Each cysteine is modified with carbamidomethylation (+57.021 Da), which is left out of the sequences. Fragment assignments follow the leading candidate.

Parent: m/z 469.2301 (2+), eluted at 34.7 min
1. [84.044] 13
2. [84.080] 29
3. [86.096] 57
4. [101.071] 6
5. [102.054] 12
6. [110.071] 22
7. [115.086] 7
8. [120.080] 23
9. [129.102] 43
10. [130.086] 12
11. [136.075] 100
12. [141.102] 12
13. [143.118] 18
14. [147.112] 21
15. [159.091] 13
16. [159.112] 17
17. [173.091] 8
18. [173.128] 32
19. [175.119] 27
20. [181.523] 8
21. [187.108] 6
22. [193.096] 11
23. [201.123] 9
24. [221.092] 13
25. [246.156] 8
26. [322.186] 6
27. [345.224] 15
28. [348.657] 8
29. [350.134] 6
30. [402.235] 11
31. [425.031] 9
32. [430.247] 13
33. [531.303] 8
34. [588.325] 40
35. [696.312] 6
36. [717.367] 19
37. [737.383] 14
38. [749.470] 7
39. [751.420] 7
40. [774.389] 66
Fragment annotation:
m/z 175.119: y1
m/z 246.156: y2
m/z 345.224: y3
m/z 531.303: y4
m/z 588.325: y5
m/z 717.367: y6
m/z 774.389: y7
m/z 221.092: b2
m/z 350.134: b3
m/z 193.096: a2
m/z 84.044: imm E-H2O
m/z 102.054: imm E
m/z 136.075: imm Y
m/z 159.091: imm W
Suggested sequence: YGEGWVAR (near certain)
Modifications: none | Chemical formula: C43H60N12O12 | Calculated monoisotopic mass: 936.4454 Da | Precursor mass error: +0.3 ppm | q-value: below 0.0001 | Source protein: Microneme protein, putative (TGME49_208730, S8GKM2) | Location: 871-878 | Protein's organism: Toxoplasma gondii | Order not shown by the fragments: none

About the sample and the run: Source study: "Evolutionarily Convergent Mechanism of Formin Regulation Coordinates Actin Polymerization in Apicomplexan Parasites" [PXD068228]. Organism(s): Toxoplasma gondii ME49. Experimental condition: strain: ME49; extract: in-gel tryptic digest. Digested with trypsin. The spectra were recorded on Orbitrap Eclipse.